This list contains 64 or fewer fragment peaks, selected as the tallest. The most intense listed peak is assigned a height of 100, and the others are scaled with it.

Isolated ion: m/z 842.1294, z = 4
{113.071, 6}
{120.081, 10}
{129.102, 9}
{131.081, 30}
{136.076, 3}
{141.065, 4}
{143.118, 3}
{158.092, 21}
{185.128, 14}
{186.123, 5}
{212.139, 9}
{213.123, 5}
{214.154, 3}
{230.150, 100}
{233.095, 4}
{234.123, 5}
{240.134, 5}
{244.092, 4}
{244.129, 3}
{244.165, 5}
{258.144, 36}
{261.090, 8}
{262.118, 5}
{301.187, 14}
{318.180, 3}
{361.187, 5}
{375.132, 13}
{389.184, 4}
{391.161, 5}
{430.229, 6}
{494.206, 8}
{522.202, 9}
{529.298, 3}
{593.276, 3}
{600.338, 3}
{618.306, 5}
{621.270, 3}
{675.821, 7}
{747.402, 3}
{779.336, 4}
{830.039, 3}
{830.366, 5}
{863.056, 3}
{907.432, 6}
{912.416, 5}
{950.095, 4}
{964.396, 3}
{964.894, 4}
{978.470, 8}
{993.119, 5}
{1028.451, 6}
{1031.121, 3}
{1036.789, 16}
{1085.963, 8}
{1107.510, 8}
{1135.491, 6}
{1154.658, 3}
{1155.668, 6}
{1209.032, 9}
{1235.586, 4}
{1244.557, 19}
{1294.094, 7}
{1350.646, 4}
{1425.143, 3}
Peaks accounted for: y2 at 244.165; y3 at 301.187; y4 at 430.229; y5 at 529.298; y6 at 600.338; y7 at 747.402; y8 at 907.432; y9 at 978.470; y10 at 1107.510; y11^2+ at 618.306; y12 at 1350.646; y12^2+ at 675.821; y17^2+ at 964.396; y18^2+ at 1028.451; y19^2+ at 1085.963; y20^2+ at 1135.491; y21^2+ at 1209.032; y22^2+ at 1244.557; y22^3+ at 830.039; y23^2+ at 1294.094; y23^3+ at 863.056; y25^3+ at 950.095; y26^3+ at 993.119; y27^3+ at 1036.789; b2 at 258.144; b3 at 389.184; b6 at 779.336; y1-18 at 129.102; b2-18 at 240.134; a1 at 131.081; a2 at 230.150; a3 at 361.187; ME-28 internal at 233.095; NF-28 internal at 234.123; EN internal at 244.092; DK internal at 244.129; ME internal at 261.090; NF internal at 262.118; FVA internal at 318.180; MEN internal at 375.132; ENF internal at 391.161; MENF internal at 522.202; immonium F at 120.081; y17^2+ 13C at 964.894
Match: [+57.0215]-TVMENFVAFVDKC[+57.0215]C[+57.0215]AADDKEAC[+57.0215]FAVEGPK - likely
Neutral mass: 3364.488 Da

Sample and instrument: Sample source (organism): Homo sapiens. Experimental condition: strain: LN308 glioblastoma cell line; material: conditioned medium (secretome); medium: serum-free DMEM; extract: ethanol-precipitated proteins, tryptic digest. The protein sample was treated with trypsin for digestion. Spectra were acquired by HCD fragmentation; the instrument was Q Exactive.